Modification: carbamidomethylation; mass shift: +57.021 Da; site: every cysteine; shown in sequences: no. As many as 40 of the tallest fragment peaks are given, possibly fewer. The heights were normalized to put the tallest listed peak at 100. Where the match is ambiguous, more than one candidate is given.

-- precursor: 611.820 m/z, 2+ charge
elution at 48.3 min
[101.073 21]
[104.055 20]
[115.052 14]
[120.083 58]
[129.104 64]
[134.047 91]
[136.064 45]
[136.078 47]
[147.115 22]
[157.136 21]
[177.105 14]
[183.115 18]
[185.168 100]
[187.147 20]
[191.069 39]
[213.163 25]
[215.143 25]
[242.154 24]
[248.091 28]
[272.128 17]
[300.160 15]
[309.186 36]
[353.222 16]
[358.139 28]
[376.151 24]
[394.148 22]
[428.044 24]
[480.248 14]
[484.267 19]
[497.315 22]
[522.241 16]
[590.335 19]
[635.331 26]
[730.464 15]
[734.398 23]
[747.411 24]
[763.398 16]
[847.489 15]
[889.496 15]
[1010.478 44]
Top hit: VIKDFMLQGGD 0.99
Molecular formula: C54H87N13O17S; Monoisotopic mass: 1221.6064 Da; Intensity explained: 50%; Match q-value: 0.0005; Organism: Brochothrix thermosphacta; Measured neutral mass: 1221.625 Da; Residues whose order the peaks leave open: V1-I2, K3-M6
Assigned peaks: Q immonium 101.073; M immonium 104.055; internal GG 115.052; F immonium 120.083; y1 134.047; a2 185.168; y2 191.069; b2 213.163; internal LQ 242.154; y3 248.091; y4-H2O 358.139; y4 376.151; internal DFM 394.148; b6 734.398; b7 847.489; y9 1010.478

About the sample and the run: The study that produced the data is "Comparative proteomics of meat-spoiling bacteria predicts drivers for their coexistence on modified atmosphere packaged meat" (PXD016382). Experimental condition: material: bacterial cells; medium: meat simulation medium; time: exponential growth phase. The proteins had been digested by trypsin. Note that the data were acquired on Q Exactive HF-X with HCD fragmentation.